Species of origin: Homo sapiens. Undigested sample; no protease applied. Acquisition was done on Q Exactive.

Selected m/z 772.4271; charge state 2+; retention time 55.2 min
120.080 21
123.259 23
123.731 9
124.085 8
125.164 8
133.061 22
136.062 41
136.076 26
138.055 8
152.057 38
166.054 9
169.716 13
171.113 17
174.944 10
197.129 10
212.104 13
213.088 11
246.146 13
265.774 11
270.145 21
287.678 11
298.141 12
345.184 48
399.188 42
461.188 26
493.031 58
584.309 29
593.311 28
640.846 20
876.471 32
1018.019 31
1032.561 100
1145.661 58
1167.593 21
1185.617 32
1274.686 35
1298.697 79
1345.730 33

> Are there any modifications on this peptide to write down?
None to report.

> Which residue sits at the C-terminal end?
It is asparagine (N).

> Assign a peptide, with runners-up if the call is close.
1. TPAELSELRSTIIN (high)

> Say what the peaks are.
y(1) = 133.06 | y(2) = 246.15 | y(9) = 1032.56 | y(10) = 1145.66 | y(11) = 1274.69 | y(12) = 1345.73 | b(3) = 270.15 | b(4) = 399.19 | b(11) = 1185.62 | b(11)^2+ = 593.31 | b(12) = 1298.70 | b(11)-H2O = 1167.59 | b(11)-H2O^2+ = 584.31 | b(12)-H2O^2+ = 640.85 | a(2) = 171.11 | int. PAE = 298.14